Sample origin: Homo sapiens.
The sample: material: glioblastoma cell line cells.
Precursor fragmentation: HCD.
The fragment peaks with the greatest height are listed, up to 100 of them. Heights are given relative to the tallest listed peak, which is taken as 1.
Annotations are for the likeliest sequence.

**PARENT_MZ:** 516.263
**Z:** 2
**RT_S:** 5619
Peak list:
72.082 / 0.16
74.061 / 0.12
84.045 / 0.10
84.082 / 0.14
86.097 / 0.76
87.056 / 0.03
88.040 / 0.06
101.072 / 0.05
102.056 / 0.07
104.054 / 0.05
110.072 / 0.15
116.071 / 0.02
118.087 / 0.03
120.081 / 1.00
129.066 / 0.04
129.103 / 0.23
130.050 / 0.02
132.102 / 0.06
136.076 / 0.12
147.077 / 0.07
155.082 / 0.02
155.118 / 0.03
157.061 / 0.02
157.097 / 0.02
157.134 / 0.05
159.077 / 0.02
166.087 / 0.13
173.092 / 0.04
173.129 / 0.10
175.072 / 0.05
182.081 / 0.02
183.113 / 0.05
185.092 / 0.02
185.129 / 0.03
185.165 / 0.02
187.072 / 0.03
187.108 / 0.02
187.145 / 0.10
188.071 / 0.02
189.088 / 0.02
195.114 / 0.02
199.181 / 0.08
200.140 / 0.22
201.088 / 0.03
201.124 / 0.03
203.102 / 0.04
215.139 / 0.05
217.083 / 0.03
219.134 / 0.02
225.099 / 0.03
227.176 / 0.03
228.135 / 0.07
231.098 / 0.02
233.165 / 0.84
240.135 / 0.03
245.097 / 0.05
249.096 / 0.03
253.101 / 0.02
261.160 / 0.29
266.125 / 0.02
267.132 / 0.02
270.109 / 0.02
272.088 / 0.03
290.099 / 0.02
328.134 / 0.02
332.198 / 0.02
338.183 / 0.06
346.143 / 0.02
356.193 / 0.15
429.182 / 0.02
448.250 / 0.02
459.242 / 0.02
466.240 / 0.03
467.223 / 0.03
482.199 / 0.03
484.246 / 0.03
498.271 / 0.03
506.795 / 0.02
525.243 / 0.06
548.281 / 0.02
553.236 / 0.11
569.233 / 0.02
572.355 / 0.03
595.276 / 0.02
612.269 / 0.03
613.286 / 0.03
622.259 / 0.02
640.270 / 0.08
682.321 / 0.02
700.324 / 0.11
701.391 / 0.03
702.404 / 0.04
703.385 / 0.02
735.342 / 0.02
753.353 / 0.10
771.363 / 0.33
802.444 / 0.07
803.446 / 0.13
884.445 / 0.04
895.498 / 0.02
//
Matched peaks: imm. E-18 = 84.045; imm. L/I = 86.097; imm. Q = 101.072; imm. E = 102.056; imm. H = 110.072; imm. F = 120.081; y1 = 132.102; internal LA-28 = 157.134; internal AS = 159.077; internal LA = 185.129; internal SE-28 = 189.088; y2-18 = 201.124; internal SE = 217.083; y2 = 219.134; internal HS = 225.099; a2 = 233.165; b2 = 261.160; internal QH = 266.125; b3 = 332.198; y3-18 = 338.183; y3 = 356.193; y4-18 = 466.240; y4-17 = 467.223; internal SEQH = 482.199; y4 = 484.246; y5-18 = 595.276; y5 = 613.286; y6-18 = 682.321; y6 = 700.324; y7-18 = 753.353; y7 = 771.363; y8 = 884.445
Interpretation: FLASEQHSL 0.99
Formula: C46H70N12O15
Monoisotopic mass: 1030.5084 Da
Species: Homo sapiens
Precursor neutral mass: 1030.511 Da